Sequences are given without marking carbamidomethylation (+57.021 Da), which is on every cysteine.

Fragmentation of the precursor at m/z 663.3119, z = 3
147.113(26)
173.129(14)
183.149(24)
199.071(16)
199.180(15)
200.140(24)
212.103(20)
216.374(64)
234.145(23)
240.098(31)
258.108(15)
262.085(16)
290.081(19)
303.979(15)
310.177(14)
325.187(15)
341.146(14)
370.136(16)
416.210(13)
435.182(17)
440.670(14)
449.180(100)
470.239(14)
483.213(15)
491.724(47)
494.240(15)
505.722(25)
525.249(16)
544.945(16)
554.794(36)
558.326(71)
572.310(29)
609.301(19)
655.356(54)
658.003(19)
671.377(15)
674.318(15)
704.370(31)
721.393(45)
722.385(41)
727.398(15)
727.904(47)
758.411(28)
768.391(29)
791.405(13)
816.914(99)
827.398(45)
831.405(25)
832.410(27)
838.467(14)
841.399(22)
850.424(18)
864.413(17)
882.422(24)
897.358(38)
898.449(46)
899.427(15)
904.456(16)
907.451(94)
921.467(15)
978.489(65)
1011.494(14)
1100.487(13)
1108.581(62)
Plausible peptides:
1. CEEIHNNLAGEYPNISK | 0.99
Formula: C84H130N24O30S
Error: +1.7 ppm
Intensity explained: 36%
Protein: Nesprin-2 (SYNE2, F1MF78)
Protein positions: 542-558
Protein's organism: Bos taurus
Order taken from the database: C1-E2, E3-N7, P13-I15
Marked peaks: 147.113 (y1), 234.145 (y2), 240.098 (internal AGE-18), 258.108 (internal AGE), 262.085 (a2), 290.081 (b2), 325.187 (internal PNI), 440.670 (b7-17(2+)), 449.180 (b7(2+)), 505.722 (b8(2+)), 558.326 (y5), 704.370 (y6-17), 721.393 (y6), 832.410 (y7-18), 850.424 (y7), 897.358 (b7), 907.451 (y8), 978.489 (y9)
Probably mixed in: QQTPPGLCPLAGNSVHADK, 3+, precursor 664.00. Ions: 470.239 (y4), 609.301 (b6), 722.385 (b7), 827.398 (y8), 1108.581 (y11)

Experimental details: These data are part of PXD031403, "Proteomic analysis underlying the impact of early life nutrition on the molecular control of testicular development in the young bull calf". The biological material was derived from Bos taurus. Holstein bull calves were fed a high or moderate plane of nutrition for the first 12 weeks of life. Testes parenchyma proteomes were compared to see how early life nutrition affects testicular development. Conditions of this sample: material: testes parenchyma. Digested with trypsin. The mass spectrometer used was Q Exactive, with HCD as the fragmentation method.